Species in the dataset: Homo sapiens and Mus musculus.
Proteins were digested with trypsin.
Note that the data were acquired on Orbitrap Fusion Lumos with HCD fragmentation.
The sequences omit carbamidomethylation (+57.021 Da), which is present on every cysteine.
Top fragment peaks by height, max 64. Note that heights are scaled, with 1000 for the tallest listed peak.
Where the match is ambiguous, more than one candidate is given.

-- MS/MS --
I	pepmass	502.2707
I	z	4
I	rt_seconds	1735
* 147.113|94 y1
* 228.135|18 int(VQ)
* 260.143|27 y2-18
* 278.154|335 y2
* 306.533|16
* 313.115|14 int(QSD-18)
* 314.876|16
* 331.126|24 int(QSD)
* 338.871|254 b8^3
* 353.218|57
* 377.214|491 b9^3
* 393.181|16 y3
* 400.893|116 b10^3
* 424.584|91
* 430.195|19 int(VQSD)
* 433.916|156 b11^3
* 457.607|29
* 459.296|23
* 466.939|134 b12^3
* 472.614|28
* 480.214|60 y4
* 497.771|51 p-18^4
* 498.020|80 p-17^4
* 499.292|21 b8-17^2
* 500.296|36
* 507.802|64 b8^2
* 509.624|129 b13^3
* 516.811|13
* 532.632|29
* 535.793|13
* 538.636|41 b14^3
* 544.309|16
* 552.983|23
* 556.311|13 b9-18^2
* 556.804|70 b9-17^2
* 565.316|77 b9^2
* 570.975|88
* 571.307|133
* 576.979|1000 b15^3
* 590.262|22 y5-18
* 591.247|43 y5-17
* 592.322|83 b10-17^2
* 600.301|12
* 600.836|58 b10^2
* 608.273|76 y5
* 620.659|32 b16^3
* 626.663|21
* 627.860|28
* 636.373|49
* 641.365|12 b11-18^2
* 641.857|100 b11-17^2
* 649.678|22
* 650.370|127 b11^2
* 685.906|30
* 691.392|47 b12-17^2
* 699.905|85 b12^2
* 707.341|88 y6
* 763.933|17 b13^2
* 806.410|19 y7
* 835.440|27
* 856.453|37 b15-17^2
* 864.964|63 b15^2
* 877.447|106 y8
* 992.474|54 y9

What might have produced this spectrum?
RLIGRRFDDAVVQSDMK - 0.99

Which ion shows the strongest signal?
m/z 576.979 is b15^3: the first 15 residues (RLIGRRFDDAVVQSD), charge 3+.

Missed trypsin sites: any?
Missed after R1, R5 and R6; count 3.

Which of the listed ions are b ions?
b8, b9, b10, b11, b12, b13, b14, b15 and b16.

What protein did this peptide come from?
Heat shock cognate 71 kDa protein (HSPA8, P11142, Homo sapiens), residues 72 to 88 (shared; other genes: 1).